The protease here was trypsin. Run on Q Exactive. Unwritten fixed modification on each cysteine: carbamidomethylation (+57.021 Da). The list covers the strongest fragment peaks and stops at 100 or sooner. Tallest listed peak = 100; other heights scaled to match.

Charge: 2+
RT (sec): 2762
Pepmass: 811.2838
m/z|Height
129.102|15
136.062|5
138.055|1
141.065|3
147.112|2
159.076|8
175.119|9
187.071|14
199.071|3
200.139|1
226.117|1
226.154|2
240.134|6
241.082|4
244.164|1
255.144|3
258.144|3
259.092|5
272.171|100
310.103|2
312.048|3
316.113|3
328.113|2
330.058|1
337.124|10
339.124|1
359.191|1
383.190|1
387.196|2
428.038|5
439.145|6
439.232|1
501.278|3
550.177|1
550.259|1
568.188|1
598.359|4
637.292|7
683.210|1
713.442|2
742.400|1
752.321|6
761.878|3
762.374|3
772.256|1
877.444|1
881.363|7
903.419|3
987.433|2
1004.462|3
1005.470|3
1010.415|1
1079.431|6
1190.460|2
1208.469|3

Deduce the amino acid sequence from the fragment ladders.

In neutral form, the 2+ precursor at m/z 811.2838 has a mass of 1620.553 Da.

y ladder, starting at 19.018 for water plus a proton, read from the C-terminus:
y1 175.119: +156.101 = R
y2 272.171: +97.052 = P
y3 387.196: +115.025 = D
y4 550.259: +163.063 = Y
y5 637.292: +87.033 = S
y6 752.321: +115.029 = D
y7 881.363: +129.042 = E
y8 1010.415: +129.052 = E
From the end of the y ladder to the whole peptide (MH+): 611.15 = residues not identified by this step

Stepping through the b ions from the N-terminus, beginning from a proton (1.007):
b 187.071: +186.064 = tentatively W, or A + D, or E + G, order unknown
b 316.113: +129.042 = E

Between the cleavages of b 316.113 and y 1010.415, by the precursor mass: 296.04 = residues not identified by this step

Sequence with mass gaps: [gap 186.064]E[gap 296.04]EEDSYDPR.

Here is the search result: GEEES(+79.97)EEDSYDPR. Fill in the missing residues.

186.064 Da is GE, whose residues add up to 186.064.
296.04 Da is ES(+79.97), whose residues add up to 296.041.
Total: 1620.546 Da calculated, 1620.553 Da from the precursor.

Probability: 0.99
Ion assignments: 159.076 (a2), 175.119 (y1), 187.071 (b2), 241.082 (int(EE-H2O)), 255.144 (y2-NH3), 259.092 (int(EE)), 272.171 (y2), 316.113 (b3), 387.196 (y3), 550.259 (y4), 637.292 (y5), 752.321 (y6), 772.256 (b7-H3PO4), 881.363 (y7), 1010.415 (y8), 1079.431 (y9-H3PO4), 1208.469 (y10-H3PO4)